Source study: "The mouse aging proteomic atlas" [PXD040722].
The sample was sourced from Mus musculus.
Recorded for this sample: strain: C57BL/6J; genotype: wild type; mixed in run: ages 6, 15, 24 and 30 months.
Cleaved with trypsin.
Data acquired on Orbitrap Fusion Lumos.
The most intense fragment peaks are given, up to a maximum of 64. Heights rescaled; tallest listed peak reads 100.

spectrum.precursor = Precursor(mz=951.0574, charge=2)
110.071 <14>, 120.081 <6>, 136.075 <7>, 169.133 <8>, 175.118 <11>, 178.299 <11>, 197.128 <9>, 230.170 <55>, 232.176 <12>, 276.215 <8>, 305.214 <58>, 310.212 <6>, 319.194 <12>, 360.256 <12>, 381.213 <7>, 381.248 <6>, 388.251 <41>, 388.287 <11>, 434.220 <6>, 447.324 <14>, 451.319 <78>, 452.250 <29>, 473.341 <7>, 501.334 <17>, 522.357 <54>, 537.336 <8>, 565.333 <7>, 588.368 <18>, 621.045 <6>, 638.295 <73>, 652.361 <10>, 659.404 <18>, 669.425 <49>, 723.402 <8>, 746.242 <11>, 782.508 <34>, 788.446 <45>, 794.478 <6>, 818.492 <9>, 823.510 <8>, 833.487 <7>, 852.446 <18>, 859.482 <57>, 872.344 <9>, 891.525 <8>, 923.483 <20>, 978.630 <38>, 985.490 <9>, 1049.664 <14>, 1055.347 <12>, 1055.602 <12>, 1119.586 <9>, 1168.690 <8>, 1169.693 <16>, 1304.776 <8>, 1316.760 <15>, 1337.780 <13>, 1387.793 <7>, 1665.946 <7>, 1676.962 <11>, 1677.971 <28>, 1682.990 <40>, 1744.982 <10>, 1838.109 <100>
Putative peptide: (tmtpro)-M(ox)ISAEAPVLFAK(tmtpro)
Posterior probability: 99%
Other possibilities: none close
Chemical formula: C75[13C]14H147N15[15N]4O23S
Monoisotopic mass: 1900.0989 Da
Share of listed intensity explained: 48%
Cleavages seen: 10 of 11
Source protein: Nuclear transcription factor Y subunit gamma (Nfyc, P70353)
Position in protein: 60-71
Organism: Mus musculus
Ions assigned:
451.32	y1
522.36	y2
669.43	y3
782.51	y4
978.63	y6
1049.66	y7
452.25	b1
565.33	b2
652.36	b3
723.40	b4
852.45	b5
923.48	b6
501.33	b2-64
588.37	b3-64
659.40	b4-64
788.45	b5-64
859.48	b6-64
1055.60	b8-64
1168.69	b9-64
537.34	a2
310.21	int PVL
381.25	int APVL
120.08	immonium F
305.21	cleaved tag